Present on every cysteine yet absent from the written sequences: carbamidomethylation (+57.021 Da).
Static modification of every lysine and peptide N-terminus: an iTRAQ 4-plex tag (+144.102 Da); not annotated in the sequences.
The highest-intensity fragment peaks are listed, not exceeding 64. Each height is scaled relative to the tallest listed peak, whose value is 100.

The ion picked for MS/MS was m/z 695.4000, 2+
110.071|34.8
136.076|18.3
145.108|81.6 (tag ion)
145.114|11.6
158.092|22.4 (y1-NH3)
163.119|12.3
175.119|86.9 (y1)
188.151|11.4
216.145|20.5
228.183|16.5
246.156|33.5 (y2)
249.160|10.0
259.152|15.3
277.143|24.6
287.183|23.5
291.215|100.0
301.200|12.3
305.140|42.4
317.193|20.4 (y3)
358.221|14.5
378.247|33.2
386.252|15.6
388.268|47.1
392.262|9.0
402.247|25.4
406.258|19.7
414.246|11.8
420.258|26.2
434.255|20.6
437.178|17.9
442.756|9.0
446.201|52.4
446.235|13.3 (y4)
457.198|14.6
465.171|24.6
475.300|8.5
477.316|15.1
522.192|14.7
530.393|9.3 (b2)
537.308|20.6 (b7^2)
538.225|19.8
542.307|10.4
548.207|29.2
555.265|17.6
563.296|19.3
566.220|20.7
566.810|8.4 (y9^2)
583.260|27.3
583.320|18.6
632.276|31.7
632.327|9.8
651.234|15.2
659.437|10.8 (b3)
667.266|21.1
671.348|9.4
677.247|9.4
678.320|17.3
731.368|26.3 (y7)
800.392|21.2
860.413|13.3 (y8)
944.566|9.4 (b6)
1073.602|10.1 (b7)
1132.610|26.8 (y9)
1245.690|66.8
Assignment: IKEGVEEAAR (confidence 99%)
Mods: only the fixed ones | Precursor error: -0.9 ppm | Matched intensity: 26% | Backbone bonds with an ion: 7 of 9 | Observed mass: 1388.785 Da

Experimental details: The sample is from Mus musculus. Experimental condition: material: sperm; itraq mix: Cmtm4 knockout and wild type. The protease here was trypsin. Data were collected on Q Exactive.